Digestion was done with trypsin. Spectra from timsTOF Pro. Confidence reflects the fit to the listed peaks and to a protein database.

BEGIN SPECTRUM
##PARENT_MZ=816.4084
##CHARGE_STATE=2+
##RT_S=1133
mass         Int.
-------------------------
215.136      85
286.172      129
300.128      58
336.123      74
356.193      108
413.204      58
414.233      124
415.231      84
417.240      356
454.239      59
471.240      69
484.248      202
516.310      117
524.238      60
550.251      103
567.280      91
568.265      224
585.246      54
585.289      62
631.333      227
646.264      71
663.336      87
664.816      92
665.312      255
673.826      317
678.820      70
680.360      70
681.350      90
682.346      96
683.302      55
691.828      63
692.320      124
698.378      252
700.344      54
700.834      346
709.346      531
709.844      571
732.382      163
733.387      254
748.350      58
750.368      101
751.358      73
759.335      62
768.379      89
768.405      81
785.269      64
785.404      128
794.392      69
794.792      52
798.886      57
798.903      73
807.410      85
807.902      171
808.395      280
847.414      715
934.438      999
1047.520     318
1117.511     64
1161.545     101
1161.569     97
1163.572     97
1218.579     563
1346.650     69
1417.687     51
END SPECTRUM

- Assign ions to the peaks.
  417.240 = y(4), 516.310 = y(5) +V, 631.333 = y(6) +D, 732.382 = y(7) +T, 847.414 = y(8) +N(deam), 934.438 = y(9) +S, 1047.520 = y(10) +L, 1161.569 = y(11) +N, 1218.579 = y(12) +G, 1346.650 = y(13) +Q, 673.826 = y(13)(2+), 1417.687 = y(14) +A, 709.346 = y(14)(2+), 215.136 = b(2) +TI, 286.172 = b(3) +A, 414.233 = b(4) +Q, 585.289 = b(6) +GN, 698.378 = b(7) +L, 785.404 = b(8) +S, 664.816 = y(13)-18(2+), 665.312 = y(13)-17(2+), 700.344 = y(14)-18(2+), 700.834 = y(14)-17(2+), 567.280 = b(6)-18, 568.265 = b(6)-17, 680.360 = b(7)-18, 681.350 = b(7)-17, 768.379 = b(8)-17, 807.410 = p-18(2+), 807.902 = p-17(2+), 300.128 = QGN internal, 709.844 = y(14)(2+) iso1

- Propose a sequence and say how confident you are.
  TIAQGNLSN(deam)TDVQAAK
Probability: 98%
Competing matches: none close